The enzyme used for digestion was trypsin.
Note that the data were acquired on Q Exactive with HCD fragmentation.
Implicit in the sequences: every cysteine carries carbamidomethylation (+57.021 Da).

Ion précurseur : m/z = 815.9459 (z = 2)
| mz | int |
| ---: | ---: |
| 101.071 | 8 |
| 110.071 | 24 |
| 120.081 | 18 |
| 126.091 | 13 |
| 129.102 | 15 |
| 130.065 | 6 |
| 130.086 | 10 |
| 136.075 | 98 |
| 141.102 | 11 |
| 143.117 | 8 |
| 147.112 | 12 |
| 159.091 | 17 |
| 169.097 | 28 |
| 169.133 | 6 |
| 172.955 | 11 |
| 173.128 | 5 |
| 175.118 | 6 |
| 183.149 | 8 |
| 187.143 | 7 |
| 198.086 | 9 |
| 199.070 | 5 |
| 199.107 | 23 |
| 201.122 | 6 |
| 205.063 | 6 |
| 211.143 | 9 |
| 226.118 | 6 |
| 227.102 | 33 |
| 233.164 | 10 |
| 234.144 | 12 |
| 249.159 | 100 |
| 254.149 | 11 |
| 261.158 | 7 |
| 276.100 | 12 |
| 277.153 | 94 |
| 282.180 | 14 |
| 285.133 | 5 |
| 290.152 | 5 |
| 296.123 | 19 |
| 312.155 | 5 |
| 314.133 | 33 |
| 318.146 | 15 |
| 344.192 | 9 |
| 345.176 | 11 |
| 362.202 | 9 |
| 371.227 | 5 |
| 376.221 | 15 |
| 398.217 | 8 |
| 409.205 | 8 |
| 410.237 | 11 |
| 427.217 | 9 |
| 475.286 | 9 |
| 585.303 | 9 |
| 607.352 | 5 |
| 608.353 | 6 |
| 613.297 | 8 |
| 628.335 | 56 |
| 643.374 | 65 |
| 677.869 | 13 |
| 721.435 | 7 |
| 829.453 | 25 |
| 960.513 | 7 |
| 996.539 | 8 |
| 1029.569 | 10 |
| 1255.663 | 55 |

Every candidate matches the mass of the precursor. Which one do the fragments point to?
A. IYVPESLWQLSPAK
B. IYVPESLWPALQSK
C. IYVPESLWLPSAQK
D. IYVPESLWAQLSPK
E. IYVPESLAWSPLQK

Result: B, IYVPESLWPALQSK. b and y ions matched: 9 for A, 12 for B, 9 for C, 9 for D and 8 for E.

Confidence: almost certain
Peak assignments: 249.159 a2; 136.075 Imm-Y; 277.153 b2; 643.374 y6; 628.335 y11++; 1255.663 y11; 227.102 internal PE; 314.133 internal PES; 169.097 internal PA; 829.453 y7; 199.107 internal PE-CO; 296.123 internal PES-H2O; 159.091 Imm-W; 129.102 y1-H2O; 376.221 b3; 282.180 internal PAL; 677.869 y12++; 147.112 y1; 234.144 y2; 141.102 internal PA-CO; 345.176 y3-NH3; 410.237 internal PALQ; 1029.569 y9; 130.086 y1-NH3; 344.192 y3-H2O; 362.202 y3; 475.286 y4; 427.217 internal PESL; 613.297 internal PESLW; 101.071 Imm-Q; 201.122 internal SL; 173.128 internal SL-CO